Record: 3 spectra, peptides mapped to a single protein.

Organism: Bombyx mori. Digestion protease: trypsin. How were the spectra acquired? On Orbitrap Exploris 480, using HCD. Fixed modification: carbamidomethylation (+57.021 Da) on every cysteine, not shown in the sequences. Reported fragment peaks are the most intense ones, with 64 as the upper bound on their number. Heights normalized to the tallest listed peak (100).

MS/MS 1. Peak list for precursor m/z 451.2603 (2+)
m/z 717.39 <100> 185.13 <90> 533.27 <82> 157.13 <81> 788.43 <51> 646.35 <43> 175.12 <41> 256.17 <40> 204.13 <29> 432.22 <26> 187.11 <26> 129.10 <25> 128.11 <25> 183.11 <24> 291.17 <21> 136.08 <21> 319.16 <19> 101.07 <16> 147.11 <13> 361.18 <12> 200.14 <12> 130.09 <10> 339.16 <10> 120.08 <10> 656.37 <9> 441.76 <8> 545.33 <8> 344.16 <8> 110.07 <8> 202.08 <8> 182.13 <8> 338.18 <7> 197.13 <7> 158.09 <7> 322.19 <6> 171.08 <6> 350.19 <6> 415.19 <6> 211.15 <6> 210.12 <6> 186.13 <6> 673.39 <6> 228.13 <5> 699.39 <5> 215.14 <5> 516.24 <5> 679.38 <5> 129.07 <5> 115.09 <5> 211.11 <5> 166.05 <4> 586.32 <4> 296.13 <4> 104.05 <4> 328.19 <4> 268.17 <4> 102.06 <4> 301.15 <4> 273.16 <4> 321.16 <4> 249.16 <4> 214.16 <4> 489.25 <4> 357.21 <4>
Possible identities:
1. LAALTAGER [99%]
Annotation: 175.12 y(1) | 361.18 y(3) | 432.22 y(4) | 533.27 y(5) | 646.35 y(6) | 717.39 y(7) | 788.43 y(8) | 185.13 b(2) | 256.17 b(3) | 158.09 y(1)-NH3 | 344.16 y(3)-NH3 | 415.19 y(4)-NH3 | 516.24 y(5)-NH3 | 350.19 y(7)-H2O^2 | 157.13 a(2) | 101.07 int. AG-CO | 129.07 int. AG | 197.13 int. LT-H2O | 215.14 int. LT | 357.21 int. AALT | 102.06 immonium E

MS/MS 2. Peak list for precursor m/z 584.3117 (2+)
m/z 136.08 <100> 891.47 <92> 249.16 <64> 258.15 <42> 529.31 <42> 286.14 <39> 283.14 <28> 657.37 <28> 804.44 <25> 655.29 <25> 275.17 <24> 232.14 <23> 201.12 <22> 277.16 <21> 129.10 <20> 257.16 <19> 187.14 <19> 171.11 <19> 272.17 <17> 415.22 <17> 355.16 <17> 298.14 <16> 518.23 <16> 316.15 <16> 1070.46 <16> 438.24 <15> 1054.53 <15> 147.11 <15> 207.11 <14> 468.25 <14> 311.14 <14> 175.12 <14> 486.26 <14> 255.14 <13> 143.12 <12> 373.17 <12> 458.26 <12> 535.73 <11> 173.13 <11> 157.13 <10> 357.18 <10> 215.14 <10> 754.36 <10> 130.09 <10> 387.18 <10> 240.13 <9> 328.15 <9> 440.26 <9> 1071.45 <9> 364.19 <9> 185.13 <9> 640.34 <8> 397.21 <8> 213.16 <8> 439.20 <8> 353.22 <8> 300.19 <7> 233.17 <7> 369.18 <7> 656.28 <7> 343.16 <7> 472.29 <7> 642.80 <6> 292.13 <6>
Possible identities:
1. LYSFQGSLPR [99%]
Annotation: 175.12 y(1) | 272.17 y(2) | 472.29 y(4) | 529.31 y(5) | 657.37 y(6) | 804.44 y(7) | 891.47 y(8) | 1054.53 y(9) | 277.16 b(2) | 364.19 b(3) | 255.14 y(2)-NH3 | 640.34 y(6)-NH3 | 249.16 a(2) | 240.13 int. GSL-H2O | 258.15 int. GSL | 136.08 immonium Y
Apparently also in the isolation window: DGLALTLSNDVHGNDGR, charge 3, m/z 585.29; its peaks: 232.14 y(2) | 286.14 b(3) | 357.18 b(4) | 518.23 y(5) | 655.29 y(6) | 754.36 y(7) | 1070.46 y(10)

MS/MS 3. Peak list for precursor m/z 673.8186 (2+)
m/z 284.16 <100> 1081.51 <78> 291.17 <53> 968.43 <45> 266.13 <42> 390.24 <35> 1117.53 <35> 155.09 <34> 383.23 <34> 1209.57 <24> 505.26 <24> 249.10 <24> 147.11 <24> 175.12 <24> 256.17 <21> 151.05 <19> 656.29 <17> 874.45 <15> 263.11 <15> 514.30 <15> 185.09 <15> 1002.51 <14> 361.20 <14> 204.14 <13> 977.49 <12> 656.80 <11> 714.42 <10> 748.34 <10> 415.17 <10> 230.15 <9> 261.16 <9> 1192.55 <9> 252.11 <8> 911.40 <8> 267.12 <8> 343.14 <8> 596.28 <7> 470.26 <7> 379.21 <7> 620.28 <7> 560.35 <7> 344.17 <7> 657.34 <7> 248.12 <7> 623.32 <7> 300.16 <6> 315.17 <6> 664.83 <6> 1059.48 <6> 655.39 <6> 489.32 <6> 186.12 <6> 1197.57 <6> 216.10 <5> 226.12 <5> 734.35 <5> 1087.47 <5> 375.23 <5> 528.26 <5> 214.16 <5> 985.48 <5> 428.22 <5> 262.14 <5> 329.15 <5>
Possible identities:
1. HQLGYQDAMAGR [99%]
Annotation: 175.12 y(1) | 505.26 y(5) | 620.28 y(6) | 748.34 y(7) | 911.40 y(8) | 968.43 y(9) | 1081.51 y(10) | 1209.57 y(11) | 266.13 b(2) | 379.21 b(3) | 1192.55 y(11)-NH3 | 596.28 y(11)-H2O^2 | 248.12 b(2)-H2O | 249.10 b(2)-NH3 | 361.20 b(3)-H2O

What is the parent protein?
carnitine O-palmitoyltransferase (101737109, A0A8R2AIX3).

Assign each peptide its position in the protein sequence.
LYSFQGSLPR (164-173), LAALTAGER (379-387), HQLGYQDAMAGR (638-649).

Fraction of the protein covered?
4% of the sequence (31 out of 778 residues).